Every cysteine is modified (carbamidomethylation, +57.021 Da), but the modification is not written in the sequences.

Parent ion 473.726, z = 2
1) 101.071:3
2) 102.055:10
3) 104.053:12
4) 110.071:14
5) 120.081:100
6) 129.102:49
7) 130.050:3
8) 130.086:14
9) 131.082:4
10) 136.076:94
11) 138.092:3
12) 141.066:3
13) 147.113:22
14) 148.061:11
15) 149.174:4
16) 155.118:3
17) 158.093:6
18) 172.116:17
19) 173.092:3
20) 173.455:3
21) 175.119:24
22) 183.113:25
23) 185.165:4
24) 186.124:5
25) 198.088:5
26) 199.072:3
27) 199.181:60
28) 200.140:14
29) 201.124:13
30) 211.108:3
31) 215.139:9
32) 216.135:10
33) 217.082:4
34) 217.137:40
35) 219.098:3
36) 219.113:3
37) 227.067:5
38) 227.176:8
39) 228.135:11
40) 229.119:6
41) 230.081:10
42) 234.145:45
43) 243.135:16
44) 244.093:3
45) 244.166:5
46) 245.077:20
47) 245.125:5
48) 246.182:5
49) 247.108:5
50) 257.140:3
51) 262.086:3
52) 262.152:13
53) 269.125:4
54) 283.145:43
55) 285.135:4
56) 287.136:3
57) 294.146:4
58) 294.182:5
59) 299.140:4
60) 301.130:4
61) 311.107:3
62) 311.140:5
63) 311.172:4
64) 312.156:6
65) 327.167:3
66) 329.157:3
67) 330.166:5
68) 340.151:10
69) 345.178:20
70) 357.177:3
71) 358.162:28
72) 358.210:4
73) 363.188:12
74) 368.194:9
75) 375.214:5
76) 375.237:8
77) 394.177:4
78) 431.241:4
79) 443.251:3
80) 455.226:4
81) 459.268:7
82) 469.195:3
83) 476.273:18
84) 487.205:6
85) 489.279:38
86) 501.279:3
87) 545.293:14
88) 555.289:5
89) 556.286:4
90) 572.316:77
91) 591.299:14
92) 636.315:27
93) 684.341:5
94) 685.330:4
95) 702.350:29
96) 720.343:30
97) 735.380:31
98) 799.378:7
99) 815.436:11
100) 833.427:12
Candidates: {"FYM[Oxidation]NLSR": "very strong, 99%"}
PTMs: oxidation on M3
Theoretical neutral mass: 945.4378 Da
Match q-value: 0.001
Source protein: Beta-ketoacyl-[acyl-carrier-protein] synthase III (fabH, Q8RGX7)
Residues whose order the peaks leave open: none
Fragment annotation:
ion	m/z
imm M	104.053
imm F	120.081
imm Y	136.076
y1-NH3	158.093
y1	175.119
y2-NH3	245.125
y2	262.152
a2	283.145
b2	311.140
y3-NH3	358.210
y3	375.237
b3-CH4SO	394.177
y4	489.279
y5-CH4SO	572.316
y5	636.315
y6-CH4SO	735.380
y6	799.378
Likely interfering peptide: IIEDLESK (2+, m/z 473.76): y1 147.113, b2 227.176, y2 234.145, y3 363.188, y4 476.273, y5 591.299, y6 720.343, y7 833.427

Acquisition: Sample species: Fusobacterium nucleatum subsp. nucleatum ATCC 23726. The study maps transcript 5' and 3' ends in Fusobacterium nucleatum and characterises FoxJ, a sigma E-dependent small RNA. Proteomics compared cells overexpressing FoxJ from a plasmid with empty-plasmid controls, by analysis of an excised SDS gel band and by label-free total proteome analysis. The sample: strain: ATCC 23726; material: cells; genome: NZ_CP028109.1. Proteolysis was carried out with trypsin. Peptides were fragmented with HCD and the spectra were recorded on Orbitrap Fusion.